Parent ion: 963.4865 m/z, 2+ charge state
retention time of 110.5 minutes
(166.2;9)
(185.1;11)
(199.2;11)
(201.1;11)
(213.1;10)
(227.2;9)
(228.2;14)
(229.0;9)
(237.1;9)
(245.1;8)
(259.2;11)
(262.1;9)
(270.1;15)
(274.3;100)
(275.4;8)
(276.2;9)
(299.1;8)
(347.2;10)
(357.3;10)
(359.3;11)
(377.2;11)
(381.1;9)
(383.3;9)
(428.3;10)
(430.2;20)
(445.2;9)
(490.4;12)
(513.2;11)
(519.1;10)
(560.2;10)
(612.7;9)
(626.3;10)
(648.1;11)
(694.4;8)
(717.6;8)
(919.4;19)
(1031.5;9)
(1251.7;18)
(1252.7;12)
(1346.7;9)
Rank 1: FNDLGEENFQGLVLIAF, 0.90
Molecular formula: C90H132N20O27 | Theoretical neutral mass: 1924.9571 Da | Backbone bonds with an ion: 5 of 16 | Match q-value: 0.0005 | Specificity: one end was not made by the enzyme | Residues the ladder does not order: F1-N2, L4-N8, F9-I15
Fragment assignments: 166.2 -> y1 | 237.1 -> y2 | 245.1 -> b2-NH3 | 262.1 -> b2 | 359.3 -> b3-H2O | 377.2 -> b3 | 919.4 -> b8

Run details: Digestion of the proteins employed trypsin. Fragmented using HCD. Low-resolution MS/MS; allow 0.5 m/z on fragment masses.